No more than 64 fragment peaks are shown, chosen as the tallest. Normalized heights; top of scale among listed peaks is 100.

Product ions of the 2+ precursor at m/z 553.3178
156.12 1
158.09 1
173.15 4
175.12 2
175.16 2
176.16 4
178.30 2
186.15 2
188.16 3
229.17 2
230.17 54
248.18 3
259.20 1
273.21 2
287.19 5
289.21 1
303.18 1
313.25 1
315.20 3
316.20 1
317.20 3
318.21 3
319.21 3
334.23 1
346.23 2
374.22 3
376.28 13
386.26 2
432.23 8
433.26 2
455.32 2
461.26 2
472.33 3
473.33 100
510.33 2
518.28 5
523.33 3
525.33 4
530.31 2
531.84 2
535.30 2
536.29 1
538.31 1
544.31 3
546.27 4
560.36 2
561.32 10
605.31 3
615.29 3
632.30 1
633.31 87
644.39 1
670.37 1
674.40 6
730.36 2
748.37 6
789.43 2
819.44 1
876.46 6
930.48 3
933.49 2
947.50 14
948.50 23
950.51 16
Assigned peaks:
ion	m/z
y1	376.28
y2	473.33
y6	819.44
b1	287.19
b2	374.22
b3	461.26
b4	518.28
b5	633.31
b6	730.36
y2-18	455.32
b5-18	615.29
a1	259.20
a2	346.23
a3	433.26
a5	605.31
precursor-18^2	544.31
intact tag	230.17
Call: (tmt)-GSSGDPK(tmt) (confidence 0.99)
Mods: a TMT 6/10/11-plex tag on the N-terminus and a TMT 6/10/11-plex tag on K7
Elemental formula: C41[13C]8H82N10[15N]2O16
Calculated mass: 1104.6181 Da
Precursor mass error: +2.7 ppm
Cleavages seen: 6 of 6
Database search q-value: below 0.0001
Source protein: Serine/threonine-protein kinase MARK1 (Mark1, Q8VHJ5)
Position in protein: 679-685
Protein's organism: Mus musculus
Precursor neutral mass: 1104.621 Da
Residues the ladder does not order: none

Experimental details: Species: Mus musculus. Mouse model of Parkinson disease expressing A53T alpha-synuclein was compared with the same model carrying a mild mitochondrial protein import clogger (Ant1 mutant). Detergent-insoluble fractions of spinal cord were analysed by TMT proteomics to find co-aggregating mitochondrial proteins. Sample conditions: material: spinal cord, Triton X-100 insoluble fraction; extract: 0.5% Triton X-100 insoluble fraction. The protease used was trypsin. Run on Orbitrap Fusion Lumos.